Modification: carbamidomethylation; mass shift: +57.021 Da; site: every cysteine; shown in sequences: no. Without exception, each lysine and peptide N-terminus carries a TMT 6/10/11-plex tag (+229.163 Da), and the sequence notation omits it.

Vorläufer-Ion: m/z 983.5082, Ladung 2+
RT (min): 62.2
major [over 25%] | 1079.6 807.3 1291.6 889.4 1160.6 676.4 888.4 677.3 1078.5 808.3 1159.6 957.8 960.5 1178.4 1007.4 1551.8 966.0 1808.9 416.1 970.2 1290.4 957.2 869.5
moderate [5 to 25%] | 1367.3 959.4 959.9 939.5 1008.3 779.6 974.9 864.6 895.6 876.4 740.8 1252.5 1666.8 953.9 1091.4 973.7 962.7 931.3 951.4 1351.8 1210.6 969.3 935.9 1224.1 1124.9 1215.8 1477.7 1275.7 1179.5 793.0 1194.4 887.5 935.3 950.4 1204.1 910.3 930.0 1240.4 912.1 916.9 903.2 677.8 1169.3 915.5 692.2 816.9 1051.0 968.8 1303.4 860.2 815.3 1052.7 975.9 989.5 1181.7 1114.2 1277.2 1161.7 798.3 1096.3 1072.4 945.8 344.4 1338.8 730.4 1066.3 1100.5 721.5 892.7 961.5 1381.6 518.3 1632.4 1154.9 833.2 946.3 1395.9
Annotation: y3 = 676.4, y5 = 888.4, y6 = 959.4, y8 = 1159.6, y12 2+ = 833.2, b2 = 416.1, b4 = 692.2, b5 = 807.3, b7 = 1007.4, b8 = 1078.5, b10 = 1290.4, b5 isotope = 808.3, b7 isotope = 1008.3
Best match: ADFEDSLAPDWNK
Est. probability: 0.99
Next best: none
Mods: only the fixed ones | Elemental formula: C83[13C]8H134N18[15N]2O28 | Calculated monoisotopic mass: 1964.9886 Da | Explained intensity: 25% | Bond coverage: 7 of 12 | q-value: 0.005 | From protein: Malate synthase A (aceB, P08997) | Residues: 116-128 | Measured neutral mass: 1965.002 Da | Peptide ends: one end was not made by the enzyme

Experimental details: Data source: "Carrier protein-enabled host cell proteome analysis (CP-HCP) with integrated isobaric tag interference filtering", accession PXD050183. Sample species: Escherichia coli. Recorded for this sample: strain: DH5-alpha; material: cell lysate digest; medium: LB broth. Protease: trypsin. Spectra were acquired by CID fragmentation; the instrument was Orbitrap Fusion. MS2 resolution: low (0.5 m/z tolerance).